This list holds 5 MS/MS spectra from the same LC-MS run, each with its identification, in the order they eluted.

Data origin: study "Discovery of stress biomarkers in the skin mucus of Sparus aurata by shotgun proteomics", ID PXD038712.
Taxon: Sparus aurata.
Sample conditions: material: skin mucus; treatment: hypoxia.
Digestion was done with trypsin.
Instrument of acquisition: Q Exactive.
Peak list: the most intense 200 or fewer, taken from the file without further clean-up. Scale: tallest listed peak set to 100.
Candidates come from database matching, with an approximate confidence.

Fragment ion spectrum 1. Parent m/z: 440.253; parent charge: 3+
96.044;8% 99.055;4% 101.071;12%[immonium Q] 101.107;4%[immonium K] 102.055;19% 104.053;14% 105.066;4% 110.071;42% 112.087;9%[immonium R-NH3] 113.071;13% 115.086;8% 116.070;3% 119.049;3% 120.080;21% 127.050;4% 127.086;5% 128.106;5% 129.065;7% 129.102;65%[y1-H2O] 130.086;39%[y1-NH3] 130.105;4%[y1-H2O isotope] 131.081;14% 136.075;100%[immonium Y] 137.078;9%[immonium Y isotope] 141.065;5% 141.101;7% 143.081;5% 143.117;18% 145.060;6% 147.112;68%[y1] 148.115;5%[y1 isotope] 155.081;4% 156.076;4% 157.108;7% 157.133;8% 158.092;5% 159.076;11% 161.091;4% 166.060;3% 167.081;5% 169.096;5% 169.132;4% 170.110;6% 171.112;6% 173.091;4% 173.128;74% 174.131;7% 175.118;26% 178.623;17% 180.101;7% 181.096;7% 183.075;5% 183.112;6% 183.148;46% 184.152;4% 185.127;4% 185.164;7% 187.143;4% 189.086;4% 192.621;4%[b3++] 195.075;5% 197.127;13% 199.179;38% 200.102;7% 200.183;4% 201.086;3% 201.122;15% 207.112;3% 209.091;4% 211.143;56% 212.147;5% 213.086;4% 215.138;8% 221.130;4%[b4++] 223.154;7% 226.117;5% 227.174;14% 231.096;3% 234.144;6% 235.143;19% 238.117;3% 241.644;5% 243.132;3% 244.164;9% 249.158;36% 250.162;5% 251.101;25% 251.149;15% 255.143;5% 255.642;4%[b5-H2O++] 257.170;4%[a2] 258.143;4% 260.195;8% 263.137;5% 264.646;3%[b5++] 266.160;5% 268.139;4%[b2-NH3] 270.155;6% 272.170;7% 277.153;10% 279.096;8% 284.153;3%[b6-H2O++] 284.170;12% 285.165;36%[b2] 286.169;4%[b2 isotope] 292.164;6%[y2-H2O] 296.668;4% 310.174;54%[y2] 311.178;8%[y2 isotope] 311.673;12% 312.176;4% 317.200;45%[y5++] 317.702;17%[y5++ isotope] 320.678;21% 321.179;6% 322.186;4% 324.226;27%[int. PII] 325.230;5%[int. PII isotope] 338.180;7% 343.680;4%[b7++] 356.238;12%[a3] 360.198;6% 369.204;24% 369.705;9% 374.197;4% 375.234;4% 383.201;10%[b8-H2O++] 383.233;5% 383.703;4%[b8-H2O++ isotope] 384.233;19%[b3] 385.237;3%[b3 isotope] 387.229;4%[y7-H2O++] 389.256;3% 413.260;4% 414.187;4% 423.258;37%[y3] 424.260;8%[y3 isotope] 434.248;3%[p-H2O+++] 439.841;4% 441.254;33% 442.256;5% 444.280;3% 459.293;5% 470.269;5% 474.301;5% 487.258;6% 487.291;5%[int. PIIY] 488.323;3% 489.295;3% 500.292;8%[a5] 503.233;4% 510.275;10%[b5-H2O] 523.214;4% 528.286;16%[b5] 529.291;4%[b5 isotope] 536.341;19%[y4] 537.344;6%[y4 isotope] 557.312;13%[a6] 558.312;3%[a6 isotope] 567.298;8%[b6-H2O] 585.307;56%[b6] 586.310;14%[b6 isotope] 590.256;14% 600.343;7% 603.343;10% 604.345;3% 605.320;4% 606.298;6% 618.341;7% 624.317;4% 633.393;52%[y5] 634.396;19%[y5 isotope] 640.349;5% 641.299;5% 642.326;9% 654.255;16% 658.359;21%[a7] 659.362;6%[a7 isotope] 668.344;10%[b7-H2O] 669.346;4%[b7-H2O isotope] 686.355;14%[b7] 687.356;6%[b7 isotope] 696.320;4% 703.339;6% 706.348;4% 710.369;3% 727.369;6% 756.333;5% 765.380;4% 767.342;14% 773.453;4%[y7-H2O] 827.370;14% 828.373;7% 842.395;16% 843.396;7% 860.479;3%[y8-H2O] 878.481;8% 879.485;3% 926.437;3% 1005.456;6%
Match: RQVGSGTPIIYK (0.99)
Elemental formula: C59H99N17O17
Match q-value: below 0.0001
Protein match: Lamin A (LMNA, A0A671W445)

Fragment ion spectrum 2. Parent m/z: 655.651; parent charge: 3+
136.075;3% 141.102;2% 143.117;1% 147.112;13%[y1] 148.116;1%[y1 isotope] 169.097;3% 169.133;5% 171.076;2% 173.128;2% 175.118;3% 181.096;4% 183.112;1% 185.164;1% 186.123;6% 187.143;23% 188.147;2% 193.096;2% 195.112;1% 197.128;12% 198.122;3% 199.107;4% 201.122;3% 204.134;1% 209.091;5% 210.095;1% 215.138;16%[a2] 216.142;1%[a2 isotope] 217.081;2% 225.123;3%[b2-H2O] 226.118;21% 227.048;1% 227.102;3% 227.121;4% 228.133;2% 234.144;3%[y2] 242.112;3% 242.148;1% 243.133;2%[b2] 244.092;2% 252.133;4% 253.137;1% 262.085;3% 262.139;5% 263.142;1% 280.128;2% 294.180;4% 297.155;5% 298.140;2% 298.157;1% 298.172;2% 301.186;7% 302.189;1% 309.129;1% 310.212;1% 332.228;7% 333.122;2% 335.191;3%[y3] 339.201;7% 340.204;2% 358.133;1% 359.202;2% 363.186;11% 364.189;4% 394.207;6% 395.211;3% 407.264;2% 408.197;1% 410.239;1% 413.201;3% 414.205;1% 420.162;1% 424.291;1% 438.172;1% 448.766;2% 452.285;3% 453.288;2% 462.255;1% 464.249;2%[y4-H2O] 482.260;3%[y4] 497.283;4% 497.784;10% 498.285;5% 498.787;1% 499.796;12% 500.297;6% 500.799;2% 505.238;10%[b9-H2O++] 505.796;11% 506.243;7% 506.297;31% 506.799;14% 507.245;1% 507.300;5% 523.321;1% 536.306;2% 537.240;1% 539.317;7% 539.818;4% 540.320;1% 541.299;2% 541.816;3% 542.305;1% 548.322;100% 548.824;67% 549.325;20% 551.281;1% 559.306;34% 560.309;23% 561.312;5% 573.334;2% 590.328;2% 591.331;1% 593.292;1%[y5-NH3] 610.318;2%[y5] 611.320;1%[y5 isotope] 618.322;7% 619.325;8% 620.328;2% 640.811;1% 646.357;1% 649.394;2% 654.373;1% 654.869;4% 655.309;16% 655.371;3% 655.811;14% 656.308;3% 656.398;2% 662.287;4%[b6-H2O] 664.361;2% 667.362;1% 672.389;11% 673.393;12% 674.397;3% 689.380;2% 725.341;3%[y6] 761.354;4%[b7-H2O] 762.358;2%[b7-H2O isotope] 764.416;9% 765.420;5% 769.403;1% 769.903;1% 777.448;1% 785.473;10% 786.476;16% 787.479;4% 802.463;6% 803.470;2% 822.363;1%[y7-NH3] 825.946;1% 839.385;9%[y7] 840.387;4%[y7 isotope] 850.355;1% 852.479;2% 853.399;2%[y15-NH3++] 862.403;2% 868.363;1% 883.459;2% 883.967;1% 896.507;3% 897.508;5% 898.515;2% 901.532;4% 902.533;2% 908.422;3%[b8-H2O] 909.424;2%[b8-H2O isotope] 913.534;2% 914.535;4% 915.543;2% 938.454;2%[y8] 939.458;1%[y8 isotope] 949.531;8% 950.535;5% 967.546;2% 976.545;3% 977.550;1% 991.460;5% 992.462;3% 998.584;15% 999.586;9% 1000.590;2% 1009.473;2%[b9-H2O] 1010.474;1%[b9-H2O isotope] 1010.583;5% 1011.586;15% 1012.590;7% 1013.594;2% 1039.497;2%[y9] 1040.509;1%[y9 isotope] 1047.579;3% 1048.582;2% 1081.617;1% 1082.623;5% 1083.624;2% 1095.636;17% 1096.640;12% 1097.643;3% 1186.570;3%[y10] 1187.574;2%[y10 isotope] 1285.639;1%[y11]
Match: EIENGHVFTVNDQFTSK (0.90)
Elemental formula: C86H129N23O30
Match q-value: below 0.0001
Protein match: Cullin 3 (CUL3, A0A671WA75)
Probable second peptide in the scan: EPAPQLLPVTDK (2+), giving b2 227.102, y2 262.139, b3 298.140, y3 363.186, y4 462.255, y5 559.306, y6 672.389, y7 785.473, y8 913.534, y9 1010.583, y10 1081.617

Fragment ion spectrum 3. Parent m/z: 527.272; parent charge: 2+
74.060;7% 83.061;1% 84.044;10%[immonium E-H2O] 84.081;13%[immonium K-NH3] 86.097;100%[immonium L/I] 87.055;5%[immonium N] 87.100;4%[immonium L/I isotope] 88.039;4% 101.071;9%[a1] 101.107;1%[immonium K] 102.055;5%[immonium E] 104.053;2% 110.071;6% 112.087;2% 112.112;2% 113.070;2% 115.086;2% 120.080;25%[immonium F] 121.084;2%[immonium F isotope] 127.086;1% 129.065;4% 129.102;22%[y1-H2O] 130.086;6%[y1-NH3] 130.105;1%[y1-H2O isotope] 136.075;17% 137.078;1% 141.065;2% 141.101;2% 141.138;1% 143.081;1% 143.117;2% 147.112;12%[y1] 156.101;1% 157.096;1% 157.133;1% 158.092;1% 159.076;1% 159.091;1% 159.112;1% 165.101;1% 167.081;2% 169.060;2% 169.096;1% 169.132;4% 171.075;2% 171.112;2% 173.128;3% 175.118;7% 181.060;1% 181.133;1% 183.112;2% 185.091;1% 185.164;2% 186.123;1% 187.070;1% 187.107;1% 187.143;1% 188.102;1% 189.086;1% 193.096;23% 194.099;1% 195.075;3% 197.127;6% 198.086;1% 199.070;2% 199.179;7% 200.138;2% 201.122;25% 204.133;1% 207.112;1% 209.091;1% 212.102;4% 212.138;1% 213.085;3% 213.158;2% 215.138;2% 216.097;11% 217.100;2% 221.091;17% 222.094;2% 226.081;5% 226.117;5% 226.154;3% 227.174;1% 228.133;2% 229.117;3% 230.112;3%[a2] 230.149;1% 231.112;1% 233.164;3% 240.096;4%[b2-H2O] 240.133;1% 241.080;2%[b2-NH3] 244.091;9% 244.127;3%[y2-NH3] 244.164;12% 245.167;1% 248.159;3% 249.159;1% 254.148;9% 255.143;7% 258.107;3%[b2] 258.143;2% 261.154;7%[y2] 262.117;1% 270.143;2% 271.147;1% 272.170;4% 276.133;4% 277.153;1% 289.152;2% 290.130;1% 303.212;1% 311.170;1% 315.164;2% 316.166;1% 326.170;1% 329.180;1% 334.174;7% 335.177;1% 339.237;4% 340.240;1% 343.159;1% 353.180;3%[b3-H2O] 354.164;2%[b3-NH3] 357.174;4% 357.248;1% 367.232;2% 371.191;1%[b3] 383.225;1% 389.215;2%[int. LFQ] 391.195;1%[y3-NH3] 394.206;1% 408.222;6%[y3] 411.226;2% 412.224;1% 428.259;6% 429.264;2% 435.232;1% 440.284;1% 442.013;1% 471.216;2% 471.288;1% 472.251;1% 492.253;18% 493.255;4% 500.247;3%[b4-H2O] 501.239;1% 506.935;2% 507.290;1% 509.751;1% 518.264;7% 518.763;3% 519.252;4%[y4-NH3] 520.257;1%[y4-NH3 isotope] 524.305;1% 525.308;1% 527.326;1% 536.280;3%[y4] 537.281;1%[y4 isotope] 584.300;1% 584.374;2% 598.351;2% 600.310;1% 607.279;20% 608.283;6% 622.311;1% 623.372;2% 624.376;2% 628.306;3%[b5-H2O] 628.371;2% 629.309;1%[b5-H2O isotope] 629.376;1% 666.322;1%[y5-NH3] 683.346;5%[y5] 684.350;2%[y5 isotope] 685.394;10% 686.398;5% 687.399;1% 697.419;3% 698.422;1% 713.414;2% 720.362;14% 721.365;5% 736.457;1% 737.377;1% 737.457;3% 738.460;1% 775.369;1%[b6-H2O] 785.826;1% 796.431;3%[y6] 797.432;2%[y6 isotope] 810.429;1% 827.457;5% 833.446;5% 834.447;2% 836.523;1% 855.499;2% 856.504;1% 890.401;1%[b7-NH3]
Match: QELFQFNK (0.99)
Elemental formula: C49H72N12O14
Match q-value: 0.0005
Protein match: LLGL scribble cell polarity complex component 2 (LLGL2, A0A671VEN7)
Probable second peptide in the scan: TNVLVLYTK (2+), giving b2 216.097, y2 248.159, b3 315.164, y4 524.305, y5 623.372, y6 736.457

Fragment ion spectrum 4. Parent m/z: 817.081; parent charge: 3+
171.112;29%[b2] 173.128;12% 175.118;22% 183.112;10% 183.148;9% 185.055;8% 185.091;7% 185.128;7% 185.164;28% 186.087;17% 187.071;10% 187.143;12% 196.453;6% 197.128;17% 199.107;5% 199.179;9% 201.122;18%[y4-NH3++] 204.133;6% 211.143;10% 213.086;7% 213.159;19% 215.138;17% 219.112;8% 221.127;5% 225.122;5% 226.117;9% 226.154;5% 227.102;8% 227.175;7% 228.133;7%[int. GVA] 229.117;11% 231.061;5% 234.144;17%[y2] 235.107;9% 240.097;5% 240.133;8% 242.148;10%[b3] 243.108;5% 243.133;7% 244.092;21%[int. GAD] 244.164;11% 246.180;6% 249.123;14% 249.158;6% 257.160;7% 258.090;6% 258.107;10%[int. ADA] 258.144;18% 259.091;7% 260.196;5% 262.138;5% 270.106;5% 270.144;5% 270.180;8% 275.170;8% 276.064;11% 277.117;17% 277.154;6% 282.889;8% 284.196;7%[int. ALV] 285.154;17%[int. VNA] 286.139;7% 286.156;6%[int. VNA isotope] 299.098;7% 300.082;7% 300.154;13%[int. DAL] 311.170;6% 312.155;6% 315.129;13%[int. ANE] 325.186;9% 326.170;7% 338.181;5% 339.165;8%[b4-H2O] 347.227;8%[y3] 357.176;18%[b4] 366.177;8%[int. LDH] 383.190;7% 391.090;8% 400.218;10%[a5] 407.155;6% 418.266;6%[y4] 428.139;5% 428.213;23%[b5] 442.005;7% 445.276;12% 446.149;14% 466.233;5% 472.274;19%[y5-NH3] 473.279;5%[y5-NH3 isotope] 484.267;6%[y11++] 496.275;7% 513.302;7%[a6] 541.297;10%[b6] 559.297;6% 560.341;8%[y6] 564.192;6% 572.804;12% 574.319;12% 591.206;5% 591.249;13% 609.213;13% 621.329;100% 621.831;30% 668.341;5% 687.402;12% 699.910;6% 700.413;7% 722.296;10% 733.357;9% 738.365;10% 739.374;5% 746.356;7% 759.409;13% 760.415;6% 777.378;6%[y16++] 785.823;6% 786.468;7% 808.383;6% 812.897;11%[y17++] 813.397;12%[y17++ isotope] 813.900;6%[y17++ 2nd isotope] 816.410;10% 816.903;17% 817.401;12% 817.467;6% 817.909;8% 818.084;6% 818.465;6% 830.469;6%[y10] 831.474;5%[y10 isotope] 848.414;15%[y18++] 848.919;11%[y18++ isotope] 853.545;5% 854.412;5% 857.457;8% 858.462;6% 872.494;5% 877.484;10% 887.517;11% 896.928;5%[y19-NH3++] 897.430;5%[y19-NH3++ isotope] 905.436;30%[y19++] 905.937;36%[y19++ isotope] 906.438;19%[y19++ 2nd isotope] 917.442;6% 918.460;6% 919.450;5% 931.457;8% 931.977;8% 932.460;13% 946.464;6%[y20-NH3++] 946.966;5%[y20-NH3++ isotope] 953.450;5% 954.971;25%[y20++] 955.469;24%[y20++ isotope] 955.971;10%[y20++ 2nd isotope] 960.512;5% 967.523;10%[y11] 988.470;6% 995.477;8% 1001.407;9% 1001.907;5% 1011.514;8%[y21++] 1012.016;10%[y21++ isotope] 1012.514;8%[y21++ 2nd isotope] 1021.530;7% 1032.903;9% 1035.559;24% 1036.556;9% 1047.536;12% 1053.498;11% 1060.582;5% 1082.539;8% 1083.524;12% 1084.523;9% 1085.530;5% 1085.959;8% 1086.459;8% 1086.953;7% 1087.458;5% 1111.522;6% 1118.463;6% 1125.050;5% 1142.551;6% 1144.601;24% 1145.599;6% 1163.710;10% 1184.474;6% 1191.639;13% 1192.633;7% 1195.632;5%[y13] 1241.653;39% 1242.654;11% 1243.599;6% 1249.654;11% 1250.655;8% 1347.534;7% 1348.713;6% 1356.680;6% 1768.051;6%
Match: LGADALVNAANEDLDHGGGVAAALSK (0.99)
Elemental formula: C103H169N31O38
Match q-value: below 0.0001
Protein match: Poly [ADP-ribose] polymerase (A0A671UH22)

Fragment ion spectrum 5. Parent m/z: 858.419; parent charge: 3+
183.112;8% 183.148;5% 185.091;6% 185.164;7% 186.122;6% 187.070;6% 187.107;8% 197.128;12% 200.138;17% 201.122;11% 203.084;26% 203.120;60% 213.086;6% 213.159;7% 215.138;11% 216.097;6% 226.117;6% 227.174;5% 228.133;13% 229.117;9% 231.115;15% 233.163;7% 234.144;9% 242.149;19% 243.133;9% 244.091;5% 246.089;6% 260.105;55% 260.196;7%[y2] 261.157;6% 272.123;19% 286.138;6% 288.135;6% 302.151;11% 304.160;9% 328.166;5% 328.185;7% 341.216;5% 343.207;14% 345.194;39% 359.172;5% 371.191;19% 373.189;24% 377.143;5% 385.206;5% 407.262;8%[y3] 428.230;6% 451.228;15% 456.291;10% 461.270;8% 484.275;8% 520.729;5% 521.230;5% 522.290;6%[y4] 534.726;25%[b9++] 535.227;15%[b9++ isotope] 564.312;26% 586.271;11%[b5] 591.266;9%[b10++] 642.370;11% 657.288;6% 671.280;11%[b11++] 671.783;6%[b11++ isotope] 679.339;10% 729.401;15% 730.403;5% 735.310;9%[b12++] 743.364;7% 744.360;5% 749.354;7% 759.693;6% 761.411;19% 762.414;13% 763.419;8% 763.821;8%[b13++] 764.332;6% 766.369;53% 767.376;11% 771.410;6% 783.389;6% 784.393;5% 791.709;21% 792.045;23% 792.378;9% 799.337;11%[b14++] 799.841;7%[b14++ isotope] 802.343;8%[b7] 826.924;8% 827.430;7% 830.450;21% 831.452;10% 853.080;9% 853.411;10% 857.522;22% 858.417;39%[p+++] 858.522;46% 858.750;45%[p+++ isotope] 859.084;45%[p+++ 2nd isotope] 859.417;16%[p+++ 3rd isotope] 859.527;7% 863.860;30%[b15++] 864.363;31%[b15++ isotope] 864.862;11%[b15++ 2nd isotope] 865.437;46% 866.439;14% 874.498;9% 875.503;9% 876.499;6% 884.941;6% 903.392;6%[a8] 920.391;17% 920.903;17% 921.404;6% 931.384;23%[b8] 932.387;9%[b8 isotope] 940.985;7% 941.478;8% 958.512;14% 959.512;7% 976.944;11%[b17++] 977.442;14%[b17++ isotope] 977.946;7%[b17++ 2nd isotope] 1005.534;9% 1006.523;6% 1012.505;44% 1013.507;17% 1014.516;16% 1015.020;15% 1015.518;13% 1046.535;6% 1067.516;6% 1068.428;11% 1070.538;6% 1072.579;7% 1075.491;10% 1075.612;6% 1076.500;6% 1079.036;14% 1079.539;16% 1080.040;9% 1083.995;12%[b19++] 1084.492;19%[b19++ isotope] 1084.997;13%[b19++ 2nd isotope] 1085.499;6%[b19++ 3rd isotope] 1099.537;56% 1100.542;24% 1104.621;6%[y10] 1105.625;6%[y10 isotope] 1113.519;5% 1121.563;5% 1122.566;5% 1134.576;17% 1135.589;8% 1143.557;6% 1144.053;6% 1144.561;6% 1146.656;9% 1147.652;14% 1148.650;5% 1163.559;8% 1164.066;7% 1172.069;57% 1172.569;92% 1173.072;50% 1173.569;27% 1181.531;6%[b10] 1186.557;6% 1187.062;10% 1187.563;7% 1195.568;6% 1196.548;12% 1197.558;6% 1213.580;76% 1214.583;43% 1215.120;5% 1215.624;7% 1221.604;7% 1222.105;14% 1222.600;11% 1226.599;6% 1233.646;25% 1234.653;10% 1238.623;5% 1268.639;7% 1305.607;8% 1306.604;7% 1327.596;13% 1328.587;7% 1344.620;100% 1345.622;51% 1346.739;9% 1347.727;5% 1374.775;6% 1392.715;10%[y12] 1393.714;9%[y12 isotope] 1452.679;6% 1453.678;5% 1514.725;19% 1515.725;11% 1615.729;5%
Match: RGAWDSEEHLC[Carbamidomethyl]QGAEILVDFIK (0.99)
Elemental formula: C113H173N31O36S
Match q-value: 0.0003
Probable second peptide in the scan: MVGEEFLDRLDFYQTSWLPAR (3+), giving b2 231.115, b3 288.135, y3 343.207, y4 456.291, y5 642.370, y6 729.401, y7 830.450, y9 1121.563, y10 1268.639, b11 1305.607, b12 1452.679, b13 1615.729